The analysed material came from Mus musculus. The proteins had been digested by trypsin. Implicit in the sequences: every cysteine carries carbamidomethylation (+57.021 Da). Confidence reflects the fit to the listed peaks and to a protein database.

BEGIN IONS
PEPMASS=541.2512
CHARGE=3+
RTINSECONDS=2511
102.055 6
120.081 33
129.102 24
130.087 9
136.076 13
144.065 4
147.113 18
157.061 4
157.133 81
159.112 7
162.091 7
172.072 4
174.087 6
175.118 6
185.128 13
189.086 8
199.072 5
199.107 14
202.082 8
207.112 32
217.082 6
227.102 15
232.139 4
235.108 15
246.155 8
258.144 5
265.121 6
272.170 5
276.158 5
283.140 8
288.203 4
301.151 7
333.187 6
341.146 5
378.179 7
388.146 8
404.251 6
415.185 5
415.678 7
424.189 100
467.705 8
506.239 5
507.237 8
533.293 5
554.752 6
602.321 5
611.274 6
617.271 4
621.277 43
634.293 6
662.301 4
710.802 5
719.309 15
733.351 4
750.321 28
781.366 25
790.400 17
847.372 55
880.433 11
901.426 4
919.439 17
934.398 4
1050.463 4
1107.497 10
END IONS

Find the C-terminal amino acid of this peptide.
Lysine (K)

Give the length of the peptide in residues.
The peptide has 14 residues.

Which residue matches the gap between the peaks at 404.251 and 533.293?
A difference of 129.042 is observed; it matches glutamate (E), residue mass 129.043.

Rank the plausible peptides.
AIDTNGMEEQEKEK
Confidence: 0.99
Could also be: none found

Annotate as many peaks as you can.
{"y1": 147.11, "y2": 276.16, "y3": 404.25, "y4": 533.29, "y6": 790.40, "y7": 919.44, "y9": 1107.50, "y10^2+": 611.27, "y12^2+": 719.31, "b2": 185.13, "y1-H2O": 129.10, "y1-NH3": 130.09, "y2-H2O": 258.14, "y7-H2O": 901.43, "y12-NH3^2+": 710.80, "a2": 157.13, "DTNG internal": 388.15, "imm(E)": 102.06}

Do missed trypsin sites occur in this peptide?
missed=1; after K12.